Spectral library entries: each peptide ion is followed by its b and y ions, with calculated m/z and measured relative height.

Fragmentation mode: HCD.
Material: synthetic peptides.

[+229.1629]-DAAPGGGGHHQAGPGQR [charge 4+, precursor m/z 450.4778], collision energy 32
#1 (175.12) 0.130 y1
#2 (229.13) 0.040 y4++
#3 (257.64) 0.020 y5++
#4 (303.18) 0.010 y2
#5 (345.20) 0.360 b1
#6 (360.20) 0.050 y3
#7 (416.23) 0.980 b2
#8 (425.72) 0.100 y8++
#9 (438.21) 0.060 y14+++
#10 (457.25) 0.130 y4
#11 (487.27) 1.000 b3
#12 (494.25) 0.050 y9++
#13 (514.27) 0.260 y5
#14 (551.27) 0.030 y11++
#15 (579.78) 0.120 y12++
#16 (584.32) 0.010 b4
#17 (585.31) 0.350 y6
#18 (608.29) 0.470 y13++
#19 (641.35) 0.020 b5
#20 (656.82) 0.100 y14++
#21 (698.37) 0.010 b6
#22 (713.37) 0.310 y7
#23 (812.41) 0.010 b8
#24 (850.43) 0.320 y8
#25 (949.47) 0.010 b9
#26 (987.49) 0.020 y9

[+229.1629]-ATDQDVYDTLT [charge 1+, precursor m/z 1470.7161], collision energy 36
#1 (301.21) 0.120 b1
#2 (402.26) 0.070 b2
#3 (517.28) 0.470 b3
#4 (645.34) 0.100 b4
#5 (760.37) 1.000 b5
#6 (859.44) 0.140 b6
#7 (1022.50) 0.060 b7
#8 (1137.53) 0.220 b8
#9 (1238.57) 0.030 b9

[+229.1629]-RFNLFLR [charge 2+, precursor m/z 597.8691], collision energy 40
#1 (175.12) 1.000 y1
#2 (288.20) 0.120 y2
#3 (380.74) 0.060 b4++
#4 (386.27) 0.140 b1
#5 (454.27) 0.190 b5++
#6 (510.81) 0.130 b6++
#7 (548.36) 0.080 y4
#8 (647.38) 0.070 b3
#9 (662.40) 0.060 y5
#10 (760.47) 0.140 b4
#11 (809.47) 0.220 y6
#12 (907.54) 0.180 b5

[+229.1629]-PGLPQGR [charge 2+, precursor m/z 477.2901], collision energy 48
#1 (175.12) 0.640 y1
#2 (229.13) 0.050 y4++
#3 (232.14) 0.160 y2
#4 (360.20) 0.020 y3
#5 (384.24) 0.930 b2
#6 (457.25) 0.550 y4
#7 (497.33) 1.000 b3
#8 (570.34) 0.070 y5
#9 (627.36) 0.120 y6
#10 (722.44) 0.040 b5

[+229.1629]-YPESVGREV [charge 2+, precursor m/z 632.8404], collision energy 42
#1 (118.09) 0.040 y1
#2 (247.13) 0.020 y2
#3 (393.23) 1.000 b1
#4 (403.23) 0.040 y3
#5 (436.73) 0.020 y8++
#6 (460.25) 0.120 y4
#7 (490.29) 0.040 b2
#8 (509.78) 0.110 b7++
#9 (559.32) 0.070 y5
#10 (574.30) 0.040 b8++
#11 (619.33) 0.310 b3
#12 (646.35) 0.330 y6
#13 (706.36) 0.410 b4
#14 (775.39) 0.110 y7
#15 (805.43) 0.100 b5
#16 (862.45) 0.110 b6
#17 (872.45) 0.720 y8

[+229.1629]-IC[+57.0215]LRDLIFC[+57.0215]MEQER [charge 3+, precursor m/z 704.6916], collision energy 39
#1 (175.12) 1.000 y1
#2 (304.16) 0.080 y2
#3 (343.25) 0.200 b1
#4 (386.74) 0.220 b4++
#5 (426.67) 0.030 y6++
#6 (432.22) 0.360 y3
#7 (444.25) 0.820 b5++
#8 (500.79) 0.190 b6++
#9 (503.28) 0.210 b2
#10 (557.34) 0.290 b7++
#11 (561.26) 0.150 y4
#12 (616.37) 0.140 b3
#13 (630.87) 0.300 b8++
#14 (692.30) 0.280 y5
#15 (710.89) 0.530 b9++
#16 (776.41) 0.190 b10++
#17 (805.39) 0.040 y12++
#18 (840.93) 0.340 b11++
#19 (852.33) 0.300 y6
#20 (885.41) 0.140 y13++
#21 (887.50) 0.020 b5
#22 (904.96) 0.130 b12++
#23 (969.48) 0.130 b13++
#24 (999.40) 0.450 y7
#25 (1112.49) 0.110 y8
#26 (1225.57) 0.120 y9
#27 (1340.60) 0.060 y10

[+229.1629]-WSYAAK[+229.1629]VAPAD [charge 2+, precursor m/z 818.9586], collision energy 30
#1 (302.13) 0.130 y3
#2 (373.17) 0.050 y4
#3 (416.25) 0.090 b1
#4 (503.28) 0.050 b2
#5 (583.34) 0.210 b6++
#6 (632.88) 0.400 b7++
#7 (666.34) 0.030 b3
#8 (668.39) 1.000 b8++
#9 (716.92) 0.040 b9++
#10 (737.38) 0.050 b4
#11 (752.44) 0.200 b10++
#12 (808.42) 0.040 b5
#13 (829.50) 0.030 y6
#14 (900.54) 0.030 y7
#15 (971.57) 0.030 y8
#16 (1134.64) 0.030 y9
#17 (1165.68) 0.020 b6
#18 (1221.67) 0.060 y10
#19 (1264.75) 0.030 b7
#20 (1335.78) 0.050 b8

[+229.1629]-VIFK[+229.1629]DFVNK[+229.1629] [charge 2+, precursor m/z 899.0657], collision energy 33
#1 (329.24) 0.760 b1
#2 (376.28) 0.410 y1
#3 (442.32) 0.520 b2
#4 (490.32) 0.500 y2
#5 (531.34) 0.320 b5++
#6 (589.39) 0.410 y3
#7 (604.88) 0.190 b6++
#8 (654.41) 0.090 b7++
#9 (678.41) 0.230 y7++
#10 (711.43) 0.140 b8++
#11 (734.95) 0.590 y8++
#12 (736.46) 1.000 y4
#13 (851.48) 0.370 y5
#14 (946.65) 0.270 b4
#15 (1061.68) 0.850 b5
#16 (1208.74) 0.320 b6
#17 (1307.81) 0.240 b7
#18 (1355.81) 0.290 y7
#19 (1421.86) 0.160 b8
#20 (1468.89) 0.290 y8

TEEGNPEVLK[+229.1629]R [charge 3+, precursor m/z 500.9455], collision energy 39
#1 (175.12) 0.280 y1
#2 (231.10) 0.270 b2
#3 (266.69) 0.010 y2++
#4 (323.23) 0.030 y3++
#5 (360.14) 0.010 b3
#6 (372.77) 0.180 y4++
#7 (437.29) 0.050 y5++
#8 (485.82) 0.760 y6++
#9 (542.84) 0.090 y7++
#10 (571.35) 0.600 y8++
#11 (635.87) 1.000 y9++
#12 (645.46) 0.020 y3
#13 (700.39) 0.180 y10++
#14 (744.53) 0.020 y4
#15 (970.62) 0.050 y6

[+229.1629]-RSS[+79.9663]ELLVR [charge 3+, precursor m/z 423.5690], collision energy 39
#1 (175.12) 1.000 y1
#2 (193.64) 0.330 b1++
#3 (194.14) 0.070 y3++
#4 (237.16) 0.100 b2++
#5 (274.19) 0.380 y2
#6 (320.65) 0.020 b3++
#7 (385.18) 0.060 b4++
#8 (386.27) 0.020 b1
#9 (387.27) 0.670 y3
#10 (441.72) 0.070 b5++
#11 (442.22) 0.040 y7++
#12 (498.26) 0.020 b6++
#13 (500.36) 0.380 y4
#14 (629.40) 0.120 y5

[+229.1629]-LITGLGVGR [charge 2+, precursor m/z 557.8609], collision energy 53
#1 (175.12) 0.660 y1
#2 (232.14) 0.160 y2
#3 (331.21) 0.060 y3
#4 (343.25) 1.000 b1
#5 (388.23) 0.130 y4
#6 (456.34) 0.400 b2
#7 (501.31) 0.060 y5
#8 (557.39) 0.240 b3
#9 (614.41) 0.570 b4
#10 (659.38) 0.090 y7
#11 (727.49) 0.110 b5
#12 (772.47) 0.050 y8
#13 (784.51) 0.100 b6

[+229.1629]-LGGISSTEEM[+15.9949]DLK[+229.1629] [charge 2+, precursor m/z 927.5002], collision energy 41
#1 (343.25) 0.450 b1
#2 (376.28) 0.580 y1
#3 (400.28) 0.290 b2
#4 (457.30) 0.690 b3
#5 (489.36) 1.000 y2
#6 (570.38) 0.420 b4
#7 (604.39) 0.200 y3
#8 (657.41) 0.310 b5
#9 (744.45) 0.190 b6
#10 (845.49) 0.140 b7
#11 (974.54) 0.230 b8
#12 (1103.58) 0.170 b9
#13 (1284.62) 0.020 y9

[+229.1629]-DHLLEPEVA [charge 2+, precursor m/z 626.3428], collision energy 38
#1 (189.12) 0.100 y2
#2 (318.17) 0.010 y3
#3 (345.20) 0.260 b1
#4 (354.72) 0.160 b4++
#5 (415.22) 0.090 y4
#6 (419.24) 0.280 b5++
#7 (467.76) 0.130 b6++
#8 (482.26) 1.000 b2
#9 (532.28) 0.030 b7++
#10 (595.34) 0.810 b3
#11 (708.42) 0.370 b4
#12 (837.47) 0.400 b5
#13 (1063.56) 0.030 b7

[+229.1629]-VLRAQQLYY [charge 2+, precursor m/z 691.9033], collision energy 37
#1 (182.08) 0.200 y1
#2 (329.24) 0.200 b1
#3 (335.23) 0.070 b4++
#4 (345.14) 0.270 y2
#5 (399.26) 0.220 b5++
#6 (442.32) 0.190 b2
#7 (463.29) 1.000 b6++
#8 (519.83) 0.800 b7++
#9 (601.37) 0.540 b8++
#10 (669.46) 0.100 b4
#11 (797.52) 0.270 b5
#12 (925.58) 0.460 b6
#13 (1038.66) 0.310 b7
#14 (1054.57) 0.350 y8